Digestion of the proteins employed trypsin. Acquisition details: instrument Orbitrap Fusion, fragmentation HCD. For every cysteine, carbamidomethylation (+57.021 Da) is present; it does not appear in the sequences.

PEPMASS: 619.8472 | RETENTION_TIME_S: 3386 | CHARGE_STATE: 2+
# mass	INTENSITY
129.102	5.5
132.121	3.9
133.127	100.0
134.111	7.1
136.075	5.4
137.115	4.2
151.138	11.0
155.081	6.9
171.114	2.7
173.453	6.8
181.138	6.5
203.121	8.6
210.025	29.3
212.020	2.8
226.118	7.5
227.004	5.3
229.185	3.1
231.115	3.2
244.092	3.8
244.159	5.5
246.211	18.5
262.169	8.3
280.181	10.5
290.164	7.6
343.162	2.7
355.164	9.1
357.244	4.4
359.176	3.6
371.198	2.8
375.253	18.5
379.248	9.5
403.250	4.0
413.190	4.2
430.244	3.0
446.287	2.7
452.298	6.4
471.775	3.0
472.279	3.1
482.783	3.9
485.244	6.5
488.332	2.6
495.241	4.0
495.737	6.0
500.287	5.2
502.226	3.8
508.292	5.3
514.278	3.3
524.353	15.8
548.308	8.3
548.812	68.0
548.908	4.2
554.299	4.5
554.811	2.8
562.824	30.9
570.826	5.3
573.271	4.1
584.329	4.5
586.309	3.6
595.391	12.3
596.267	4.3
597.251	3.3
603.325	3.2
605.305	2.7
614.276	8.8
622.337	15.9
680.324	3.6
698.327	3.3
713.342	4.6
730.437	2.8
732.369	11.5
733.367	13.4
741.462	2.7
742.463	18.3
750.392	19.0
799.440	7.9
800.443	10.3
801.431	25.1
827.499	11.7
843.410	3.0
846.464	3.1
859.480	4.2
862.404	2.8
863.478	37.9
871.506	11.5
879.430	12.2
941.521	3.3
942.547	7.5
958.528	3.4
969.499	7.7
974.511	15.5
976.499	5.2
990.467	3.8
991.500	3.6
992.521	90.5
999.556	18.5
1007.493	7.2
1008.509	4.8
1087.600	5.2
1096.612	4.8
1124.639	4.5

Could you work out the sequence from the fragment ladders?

The precursor is at m/z 619.8472, its charge is 2+, and its neutral mass is 1237.680 Da.

y series, C-terminal end first, starting from the mass of water plus a proton (19.018):
y1 181.138: +162.120 = R(+6.02)
y(n) 524.353: +343.215 = a stretch of undetermined residues
y(n) 595.391: +71.038 = A
y(n) 742.463: +147.072 = F
y(n) 871.506: +129.043 = E
y(n) 942.547: +71.041 = A
y(n) 999.556: +57.009 = G
y(n) 1096.612: +97.056 = P
Step from the last y ion to MH+: 142.08 = a gap consistent with A + A

Combined: [142.08]PGAEFA[343.215]R[Label:13C(6)]. These steps give only the mass of each gap.

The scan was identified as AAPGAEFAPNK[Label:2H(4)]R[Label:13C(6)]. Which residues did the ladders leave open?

142.08: AA, 142.074 by calculation
343.215: PNK[Label:2H(4)], 343.216 by calculation
Whole peptide: calculated 1237.681 Da, measured 1237.680.

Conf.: 99%
Explained peaks: 181.14 y1; 471.78 y8(2+); 472.28 y8(2+) iso1; 500.29 y9(2+); 524.35 y4; 548.81 y10(2+); 584.33 y11(2+); 595.39 y5; 742.46 y6; 871.51 y7; 942.55 y8; 999.56 y9; 1096.61 y10